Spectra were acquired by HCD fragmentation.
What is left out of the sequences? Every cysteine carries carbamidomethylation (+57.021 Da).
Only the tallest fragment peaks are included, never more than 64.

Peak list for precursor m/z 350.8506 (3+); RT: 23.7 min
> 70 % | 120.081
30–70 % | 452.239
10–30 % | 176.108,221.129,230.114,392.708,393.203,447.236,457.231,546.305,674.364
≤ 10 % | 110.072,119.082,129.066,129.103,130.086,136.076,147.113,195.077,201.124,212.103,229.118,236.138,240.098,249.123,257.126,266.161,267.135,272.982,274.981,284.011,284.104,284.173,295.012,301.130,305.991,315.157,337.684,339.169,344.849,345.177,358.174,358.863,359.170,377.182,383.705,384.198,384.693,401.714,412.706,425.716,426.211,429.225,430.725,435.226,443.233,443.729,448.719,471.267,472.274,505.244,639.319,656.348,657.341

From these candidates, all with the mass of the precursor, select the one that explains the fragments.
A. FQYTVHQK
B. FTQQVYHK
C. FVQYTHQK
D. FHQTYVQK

Candidate B.

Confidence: secure, 99%
Labelled peaks: 110.072 (immonium H) | 120.081 (immonium F) | 129.103 (y_1-H2O) | 130.086 (y_1-NH3) | 136.076 (immonium Y) | 147.113 (y_1) | 212.103 (int. TQ-H2O) | 221.129 (a_2) | 230.114 (int. TQ) | 249.123 (b_2) | 257.126 (int. QQ) | 266.161 (y_2-H2O) | 284.173 (y_2) | 301.130 (int. YH) | 337.684 (y_5(2+)) | 344.849 (p-H2O(3+)) | 345.177 (p-NH3(3+)) | 358.174 (int. TQQ) | 359.170 (b_3-H2O) | 377.182 (b_3) | 393.203 (y_6-NH3(2+)) | 401.714 (y_6(2+)) | 429.225 (y_3-H2O) | 443.233 (y_7-H2O(2+)) | 443.729 (y_7-NH3(2+)) | 447.236 (y_3) | 452.239 (y_7(2+)) | 505.244 (b_4) | 546.305 (y_4) | 657.341 (y_5-NH3) | 674.364 (y_5)